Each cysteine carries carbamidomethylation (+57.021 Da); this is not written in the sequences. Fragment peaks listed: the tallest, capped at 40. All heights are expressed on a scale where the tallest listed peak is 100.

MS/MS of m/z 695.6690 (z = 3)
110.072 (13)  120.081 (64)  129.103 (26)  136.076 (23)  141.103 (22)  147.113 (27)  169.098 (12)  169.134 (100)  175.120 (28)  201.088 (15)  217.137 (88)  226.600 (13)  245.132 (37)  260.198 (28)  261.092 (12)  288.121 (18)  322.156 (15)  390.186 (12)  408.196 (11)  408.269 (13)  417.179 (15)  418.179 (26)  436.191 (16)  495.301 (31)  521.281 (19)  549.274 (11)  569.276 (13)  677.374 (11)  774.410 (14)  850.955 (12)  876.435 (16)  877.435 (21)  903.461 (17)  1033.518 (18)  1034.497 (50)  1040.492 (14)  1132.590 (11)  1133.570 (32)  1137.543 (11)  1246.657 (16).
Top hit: LMEYGNMLVMEQ(+0.98)ENVKR
Estimated confidence: 50%
Alternative assignments: LMEYGNMLVMEQEN(+0.98)VKR (confidence 35%)
Localization is not certain.
Precursor neutral mass: 2083.985 Da
Peak assignments, assuming the first: {"a(2)": 217.137, "y(8)": 1034.497, "b(2)": 245.132, "y(9)": 1133.570, "y(1)": 175.120, "immonium Y": 136.076, "y(7)": 903.461, "y(10)": 1246.657, "y(6)": 774.410}

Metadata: This one is from Arabidopsis thaliana. Proteolytic enzyme: trypsin. Tandem mass spectra were obtained on Orbitrap Exploris 240 by means of HCD fragmentation.